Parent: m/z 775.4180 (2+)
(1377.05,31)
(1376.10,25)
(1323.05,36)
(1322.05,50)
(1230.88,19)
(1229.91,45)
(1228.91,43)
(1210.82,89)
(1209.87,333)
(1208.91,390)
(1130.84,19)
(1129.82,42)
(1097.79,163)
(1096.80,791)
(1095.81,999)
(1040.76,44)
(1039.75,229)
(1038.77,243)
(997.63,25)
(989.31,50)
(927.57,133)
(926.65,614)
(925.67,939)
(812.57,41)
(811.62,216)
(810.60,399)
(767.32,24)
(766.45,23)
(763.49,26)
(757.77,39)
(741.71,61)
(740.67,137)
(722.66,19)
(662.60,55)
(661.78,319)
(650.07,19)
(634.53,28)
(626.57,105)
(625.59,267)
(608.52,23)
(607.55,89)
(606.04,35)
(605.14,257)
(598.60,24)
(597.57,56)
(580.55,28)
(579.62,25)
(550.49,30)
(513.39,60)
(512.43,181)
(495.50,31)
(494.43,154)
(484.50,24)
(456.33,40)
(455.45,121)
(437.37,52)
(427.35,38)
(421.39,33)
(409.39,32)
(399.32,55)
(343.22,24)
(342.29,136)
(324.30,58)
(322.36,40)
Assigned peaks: 322.36 y2, 421.39 y3, 550.49 y4, 810.60 y6, 925.67 y7, 1038.77 y8, 1095.81 y9, 1208.91 y10, 605.14 y10^2, 1322.05 y11, 661.78 y11^2, 342.29 b3, 455.45 b4, 512.43 b5, 625.59 b6, 740.67 b7, 1129.82 b10, 1228.91 b11, 1376.10 b12, 324.30 b3-H2O, 437.37 b4-H2O, 494.43 b5-H2O, 607.55 b6-H2O, 722.66 b7-H2O, 427.35 a4, 484.50 a5, 597.57 a6, 456.33 b4 iso1, 495.50 b5-H2O iso1, 513.39 b5 iso1, 608.52 b6-H2O iso1, 626.57 b6 iso1, 741.71 b7 iso1, 811.62 y6 iso1, 926.65 y7 iso1, 1096.80 y9 iso1, 1130.84 b10 iso1, 1209.87 y10 iso1, 1323.05 y11 iso1
Suggested sequence: EVIIGIDPYEVFR
P(correct): 0.99
PTMs: none | Molecular formula: C73H112N16O21 | Error: +1.7 ppm | Share of listed intensity explained: 85% | Backbone bonds with an ion: 10 of 12 | Precursor neutral mass: 1548.821 Da | Order taken from the database: E1-V2, P8-Y9

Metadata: Organism(s): Selaginella moellendorffii. Recorded for this sample: run type: fraction series; material: green tissue; extract: native protein extract, size exclusion chromatography; fraction: SEC fraction 26. The sample was digested using trypsin. Acquired on Orbitrap Fusion Lumos. Expect fragment mass errors of up to 0.5 m/z.